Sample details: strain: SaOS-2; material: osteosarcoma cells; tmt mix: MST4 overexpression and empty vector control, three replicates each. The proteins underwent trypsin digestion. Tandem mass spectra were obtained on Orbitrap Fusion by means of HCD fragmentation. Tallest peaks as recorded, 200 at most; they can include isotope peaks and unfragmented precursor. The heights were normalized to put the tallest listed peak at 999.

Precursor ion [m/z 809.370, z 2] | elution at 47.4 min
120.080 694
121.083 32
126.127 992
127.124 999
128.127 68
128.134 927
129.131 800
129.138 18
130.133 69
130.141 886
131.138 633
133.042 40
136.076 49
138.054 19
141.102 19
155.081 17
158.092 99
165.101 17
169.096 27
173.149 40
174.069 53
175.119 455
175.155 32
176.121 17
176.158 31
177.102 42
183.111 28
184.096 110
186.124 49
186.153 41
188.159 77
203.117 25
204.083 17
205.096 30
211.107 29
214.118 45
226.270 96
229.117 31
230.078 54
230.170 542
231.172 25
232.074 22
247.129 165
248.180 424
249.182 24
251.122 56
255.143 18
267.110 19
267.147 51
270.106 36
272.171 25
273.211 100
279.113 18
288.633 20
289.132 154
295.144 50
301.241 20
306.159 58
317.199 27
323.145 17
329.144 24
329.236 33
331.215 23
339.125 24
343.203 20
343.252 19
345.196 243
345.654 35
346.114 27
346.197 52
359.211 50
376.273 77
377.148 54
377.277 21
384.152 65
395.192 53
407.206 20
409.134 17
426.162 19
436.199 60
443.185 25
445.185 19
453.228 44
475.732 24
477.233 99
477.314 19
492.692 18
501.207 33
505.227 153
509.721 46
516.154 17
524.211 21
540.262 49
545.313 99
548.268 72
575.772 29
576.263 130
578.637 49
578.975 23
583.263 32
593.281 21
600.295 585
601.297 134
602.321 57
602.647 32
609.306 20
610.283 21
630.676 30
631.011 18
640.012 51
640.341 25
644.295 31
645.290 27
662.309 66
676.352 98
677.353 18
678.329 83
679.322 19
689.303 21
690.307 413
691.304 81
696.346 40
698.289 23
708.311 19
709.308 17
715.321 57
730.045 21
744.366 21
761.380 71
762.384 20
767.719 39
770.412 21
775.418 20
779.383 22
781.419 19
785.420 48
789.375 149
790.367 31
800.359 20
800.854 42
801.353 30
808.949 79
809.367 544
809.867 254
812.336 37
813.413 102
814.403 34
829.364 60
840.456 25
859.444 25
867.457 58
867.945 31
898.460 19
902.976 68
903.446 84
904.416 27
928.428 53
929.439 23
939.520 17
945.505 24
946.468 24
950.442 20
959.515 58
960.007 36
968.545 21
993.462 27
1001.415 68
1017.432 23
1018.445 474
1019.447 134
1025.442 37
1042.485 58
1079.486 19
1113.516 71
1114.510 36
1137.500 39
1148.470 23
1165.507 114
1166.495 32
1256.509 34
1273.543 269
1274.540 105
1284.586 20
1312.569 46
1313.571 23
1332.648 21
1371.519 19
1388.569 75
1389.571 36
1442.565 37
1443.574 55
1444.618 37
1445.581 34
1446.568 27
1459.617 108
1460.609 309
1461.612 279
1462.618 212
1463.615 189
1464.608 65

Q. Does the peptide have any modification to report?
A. Yep: a TMT 6/10/11-plex tag on the N-terminus and carbamidomethylation on C2.

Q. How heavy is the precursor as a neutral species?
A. Result 1616.725 Da; calc: (m/z − 1.00728) × 2.

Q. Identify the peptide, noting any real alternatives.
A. (tmt)-DC(cam)ANVNDFFMR, probability 99%

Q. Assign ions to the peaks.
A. 120.08: imm. F, 121.08: imm. F isotope, 126.13: reporter, 127.12: reporter, 128.13: reporter, 128.13: reporter, 129.13: reporter, 129.14: reporter, 130.13: reporter, 130.14: reporter, 131.14: reporter, 133.04: imm. C(cam), 158.09: y1-NH3, 175.12: y1, 176.12: y1 isotope, 186.12: internal NV-CO, 214.12: internal NV, 230.08: internal ND, 230.17: cleaved tag, 231.17: cleaved tag isotope, 232.07: internal C(cam)A, 251.12: internal FM-CO, 267.15: internal FF-CO, 279.11: internal FM, 289.13: y2-NH3, 295.14: internal FF, 306.16: y2, 317.20: a1, 329.14: internal VND, 345.20: b1, 346.20: b1 isotope, 377.15: internal NDF, 436.20: y3-NH3, 443.19: internal NVND, 445.19: internal C(cam)ANV, 453.23: y3, 477.23: a2, 505.23: b2, 524.21: internal NDFF, 548.27: a3, 576.26: b3, 583.26: y4-NH3, 600.30: y4, 601.30: y4 isotope, 662.31: a4, 690.31: b4, 691.30: b4 isotope, 698.29: y5-NH3, 715.32: y5, 761.38: a5, 762.38: a5 isotope, 789.38: b5, 800.36: p-H2O++, 800.85: p-NH3++, 801.35: p-NH3++ isotope, 809.37: p++, 809.87: p++ isotope, 812.34: y6-NH3, 829.36: y6, 928.43: y7, 929.44: y7 isotope, 1001.42: b7-NH3, 1018.45: b7, 1019.45: b7 isotope, 1025.44: y8-NH3, 1113.52: y9, 1114.51: y9 isotope, 1165.51: b8, 1256.51: y10-NH3, 1273.54: y10, 1274.54: y10 isotope, 1284.59: a9, 1312.57: b9, 1313.57: b9 isotope

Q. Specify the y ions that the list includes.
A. y1, y2, y3, y4, y5, y6, y7, y9 and y10.

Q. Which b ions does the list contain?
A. b1, b2, b3, b4, b5, b7, b8 and b9.

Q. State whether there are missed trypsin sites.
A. Zero missed sites.

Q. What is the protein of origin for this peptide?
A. Serine/threonine-protein kinase RIO1 (RIOK1, Q9BRS2), residues 360 to 370.